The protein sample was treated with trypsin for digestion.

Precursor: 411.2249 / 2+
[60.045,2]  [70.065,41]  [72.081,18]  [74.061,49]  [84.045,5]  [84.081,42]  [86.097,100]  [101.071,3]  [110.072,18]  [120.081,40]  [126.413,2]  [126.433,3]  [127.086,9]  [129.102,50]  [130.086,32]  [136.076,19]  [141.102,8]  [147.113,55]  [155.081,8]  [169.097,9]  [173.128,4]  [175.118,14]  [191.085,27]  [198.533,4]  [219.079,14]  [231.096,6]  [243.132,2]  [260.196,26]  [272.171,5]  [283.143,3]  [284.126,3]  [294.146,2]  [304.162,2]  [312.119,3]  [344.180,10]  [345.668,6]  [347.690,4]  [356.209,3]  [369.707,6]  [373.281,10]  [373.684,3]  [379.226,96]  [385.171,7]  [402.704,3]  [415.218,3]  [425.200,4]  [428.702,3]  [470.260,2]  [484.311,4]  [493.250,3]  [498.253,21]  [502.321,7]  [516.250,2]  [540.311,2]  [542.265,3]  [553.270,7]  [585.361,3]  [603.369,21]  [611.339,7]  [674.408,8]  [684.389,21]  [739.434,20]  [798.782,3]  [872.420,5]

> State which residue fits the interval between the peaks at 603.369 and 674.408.
The peaks are 71.039 apart, matching alanine (A) with residue mass 71.037.

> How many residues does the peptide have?
The peptide has 7 residues.

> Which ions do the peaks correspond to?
{"86.10": "Imm-L/I", "379.23": "parent-CH4SO++", "147.11": "y1", "129.10": "y1-H2O", "74.06": "Imm-T", "84.08": "Imm-K-NH3", "130.09": "y1-NH3", "191.09": "a2", "260.20": "y2", "498.25": "b5-CH4SO", "603.37": "y5", "219.08": "b2", "344.18": "internal TEL", "373.28": "y3", "155.08": "b2-CH4SO", "674.41": "y6", "502.32": "y4", "611.34": "b6-CH4SO", "385.17": "b4-CH4SO", "84.05": "Imm-E-H2O", "484.31": "y4-H2O", "585.36": "y5-H2O", "415.22": "internal ATEL"}

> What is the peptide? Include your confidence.
M[Oxidation]ATELLK, probability 0.99